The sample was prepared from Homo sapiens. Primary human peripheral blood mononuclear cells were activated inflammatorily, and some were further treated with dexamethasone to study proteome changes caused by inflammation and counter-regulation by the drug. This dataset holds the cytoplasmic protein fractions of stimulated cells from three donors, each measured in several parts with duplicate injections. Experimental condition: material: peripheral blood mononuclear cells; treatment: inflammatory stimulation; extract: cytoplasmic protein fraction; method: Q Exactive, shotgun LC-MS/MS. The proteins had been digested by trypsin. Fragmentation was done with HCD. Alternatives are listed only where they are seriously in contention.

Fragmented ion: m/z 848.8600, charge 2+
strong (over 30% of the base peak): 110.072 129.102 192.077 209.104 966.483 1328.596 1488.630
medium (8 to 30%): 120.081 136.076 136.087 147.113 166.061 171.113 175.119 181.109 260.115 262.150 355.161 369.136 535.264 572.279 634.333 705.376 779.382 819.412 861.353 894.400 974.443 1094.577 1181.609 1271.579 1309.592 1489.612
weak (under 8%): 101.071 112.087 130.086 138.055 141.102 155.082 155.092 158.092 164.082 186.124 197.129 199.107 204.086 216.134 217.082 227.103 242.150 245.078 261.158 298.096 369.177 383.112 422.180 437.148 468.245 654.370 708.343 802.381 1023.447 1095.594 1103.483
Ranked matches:
  AHC[Carbamidomethyl]GPAELC[Carbamidomethyl]EFYSR (secure, 99%)
Mods: carbamidomethylation on C3 and carbamidomethylation on C9; Chemical formula: C72H105N21O23S2; Bond coverage: 9 of 13; Protein match: Tyrosine-protein kinase ZAP-70 (ZAP70, P43403); Measured neutral mass: 1695.705 Da
Fragment matches: 209.104 b(2), 110.072 immonium H, 1488.630 y(12), 1328.596 y(11), 181.109 a(2), 175.119 y(1), 369.136 b(3), 136.076 immonium Y, 120.081 immonium F, 1271.579 y(10), 974.443 y(7), 355.161 internal GPAE, 572.279 y(4), 861.353 y(6), 262.150 y(2), 158.092 y(1)-17, 1103.483 y(8), 155.082 internal GP, 298.096 internal HC[Carbamidomethyl], 112.087 immonium R-17, 437.148 internal C[Carbamidomethyl]EF
Probably co-isolated: LGTDESKFNAVLC[Carbamidomethyl]SR (2+, m/z 848.92): 171.113 b(2), 422.180 y(3), 535.264 y(4), 634.333 y(5), 705.376 y(6), 819.412 y(7), 966.483 y(8), 1094.577 y(9), 1181.609 y(10)